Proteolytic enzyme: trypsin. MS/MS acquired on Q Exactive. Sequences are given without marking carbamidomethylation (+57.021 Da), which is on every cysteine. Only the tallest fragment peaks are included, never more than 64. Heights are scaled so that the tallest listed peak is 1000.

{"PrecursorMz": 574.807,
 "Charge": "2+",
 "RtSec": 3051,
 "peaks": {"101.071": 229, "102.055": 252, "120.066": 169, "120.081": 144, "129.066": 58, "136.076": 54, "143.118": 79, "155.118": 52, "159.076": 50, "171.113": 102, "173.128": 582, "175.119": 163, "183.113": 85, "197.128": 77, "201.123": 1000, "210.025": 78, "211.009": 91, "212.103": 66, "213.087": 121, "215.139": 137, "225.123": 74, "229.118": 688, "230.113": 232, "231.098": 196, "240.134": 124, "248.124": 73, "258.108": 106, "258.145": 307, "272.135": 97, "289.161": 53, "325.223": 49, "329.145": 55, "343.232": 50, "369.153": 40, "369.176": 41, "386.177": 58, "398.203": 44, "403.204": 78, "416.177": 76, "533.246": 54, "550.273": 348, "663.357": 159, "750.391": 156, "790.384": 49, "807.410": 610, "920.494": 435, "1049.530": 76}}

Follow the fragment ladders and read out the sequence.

The precursor, m/z 574.807 with charge state 2+, has neutral mass 1147.599 Da.

For the y series, read from the C-terminus and start from water plus a proton (19.018):
y1 175.119: +156.101 = R
y2 289.161: +114.042 = N
y3 403.204: +114.043 = N
y4 550.273: +147.069 = F
y5 663.357: +113.084 = L/I
y6 750.391: +87.034 = S
y7 807.410: +57.019 = G
y8 920.494: +113.084 = L/I
y9 1049.530: +129.036 = E
The whole peptide (MH+) lies 99.08 above the last y ion, matching V

VELGSIFNNR matches; calculated mass 1147.599 Da. The ladders do not distinguish L from I.

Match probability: 0.99
Matched peaks:
mz,ion
175.12,y1
289.16,y2
403.20,y3
550.27,y4
663.36,y5
750.39,y6
807.41,y7
920.49,y8
1049.53,y9
229.12,b2
272.14,y2-NH3
386.18,y3-NH3
533.25,y4-NH3
790.38,y7-NH3
201.12,a2
143.12,LG-CO internal
171.11,LG internal
240.13,LGS-H2O internal
258.15,LGS internal
102.06,immonium E
120.08,immonium F